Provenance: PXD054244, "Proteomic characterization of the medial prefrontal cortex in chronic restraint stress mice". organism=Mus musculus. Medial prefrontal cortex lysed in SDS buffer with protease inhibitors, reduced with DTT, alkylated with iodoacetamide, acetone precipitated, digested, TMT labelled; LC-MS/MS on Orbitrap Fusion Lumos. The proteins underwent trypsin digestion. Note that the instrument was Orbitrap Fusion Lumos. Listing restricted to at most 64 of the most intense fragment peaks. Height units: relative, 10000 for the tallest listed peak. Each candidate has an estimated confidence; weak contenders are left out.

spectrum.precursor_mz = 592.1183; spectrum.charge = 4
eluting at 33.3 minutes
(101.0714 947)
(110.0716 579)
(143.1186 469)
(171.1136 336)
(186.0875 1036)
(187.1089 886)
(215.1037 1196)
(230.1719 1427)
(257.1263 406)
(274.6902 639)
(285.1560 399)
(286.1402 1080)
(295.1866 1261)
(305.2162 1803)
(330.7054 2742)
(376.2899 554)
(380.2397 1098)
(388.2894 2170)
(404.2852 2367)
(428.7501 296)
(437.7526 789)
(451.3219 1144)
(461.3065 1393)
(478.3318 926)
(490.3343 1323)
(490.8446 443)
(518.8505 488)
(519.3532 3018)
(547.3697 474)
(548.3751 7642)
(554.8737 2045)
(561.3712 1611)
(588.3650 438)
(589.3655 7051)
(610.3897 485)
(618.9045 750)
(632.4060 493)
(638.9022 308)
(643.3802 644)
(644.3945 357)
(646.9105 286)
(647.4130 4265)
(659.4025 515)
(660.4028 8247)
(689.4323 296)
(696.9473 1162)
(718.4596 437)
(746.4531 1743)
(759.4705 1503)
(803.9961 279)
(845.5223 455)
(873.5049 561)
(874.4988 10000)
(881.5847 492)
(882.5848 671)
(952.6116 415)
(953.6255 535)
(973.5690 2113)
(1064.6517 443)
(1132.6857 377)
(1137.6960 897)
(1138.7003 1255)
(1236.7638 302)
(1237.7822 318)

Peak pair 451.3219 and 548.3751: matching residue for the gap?
The interval measures 97.0532 and matches proline (P), residue mass 97.0528.

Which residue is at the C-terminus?
Lysine, symbol K.

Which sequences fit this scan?
(tmtpro)-VGQAVDVVGQAGK(tmtpro)PK(tmtpro)
Est. probability: 99%

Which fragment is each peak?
{"101.0714": "Imm-Q", "143.1186": "int AV-CO", "171.1136": "int AV", "186.0875": "int GQ", "187.1089": "int VD-CO", "215.1037": "int VD", "257.1263": "int GQA", "274.6902": "y2++", "285.1560": "int VGQ", "286.1402": "int AVD", "305.2162": "whole tag", "376.2899": "a1", "404.2852": "b1", "451.3219": "y1", "461.3065": "b2", "490.3343": "int GK(tmtpro)", "490.8446": "y3++", "519.3532": "y4++", "548.3751": "y2", "554.8737": "y5++", "561.3712": "a3", "589.3655": "b3", "610.3897": "y6-NH3++", "618.9045": "y6++", "632.4060": "a4", "638.9022": "y7-NH3++", "643.3802": "b4-NH3", "647.4130": "y7++", "660.4028": "b4", "689.4323": "int QAGK(tmtpro)", "696.9473": "y8++", "759.4705": "b5", "803.9961": "y10++", "874.4988": "b6", "973.5690": "b7"}